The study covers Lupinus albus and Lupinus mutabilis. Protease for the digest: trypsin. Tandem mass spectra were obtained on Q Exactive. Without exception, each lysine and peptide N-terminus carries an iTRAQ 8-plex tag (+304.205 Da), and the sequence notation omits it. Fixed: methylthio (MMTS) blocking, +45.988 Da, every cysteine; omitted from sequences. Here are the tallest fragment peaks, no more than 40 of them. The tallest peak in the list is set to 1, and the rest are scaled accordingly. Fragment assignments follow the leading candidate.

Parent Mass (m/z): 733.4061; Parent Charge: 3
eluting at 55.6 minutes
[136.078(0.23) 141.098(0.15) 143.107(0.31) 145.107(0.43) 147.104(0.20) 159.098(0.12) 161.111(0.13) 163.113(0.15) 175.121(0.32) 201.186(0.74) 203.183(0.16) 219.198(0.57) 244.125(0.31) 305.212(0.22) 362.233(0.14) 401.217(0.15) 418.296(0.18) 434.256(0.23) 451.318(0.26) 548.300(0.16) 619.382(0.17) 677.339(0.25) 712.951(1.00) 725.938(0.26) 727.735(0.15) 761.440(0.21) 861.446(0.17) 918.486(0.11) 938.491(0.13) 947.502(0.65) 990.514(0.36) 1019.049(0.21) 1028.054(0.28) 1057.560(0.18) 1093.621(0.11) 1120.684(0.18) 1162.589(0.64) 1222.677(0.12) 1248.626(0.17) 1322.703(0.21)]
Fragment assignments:
175.12: y1
305.21: cleaved tag
401.22: y3
434.26: b1
677.34: b3
727.74: parent-NH3+++
761.44: y11++
1222.68: y8
Rank 1: EQDVSLGANKFPER
Posterior probability: 90%
Could also be: none close
PTMs: only the fixed ones
Elemental formula: C82[13C]14H156N26[15N]2O30
Intensity explained: 15%
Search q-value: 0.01
Residues the ladder does not order: Q2-D3, V4-L6, G7-F11, P12-E13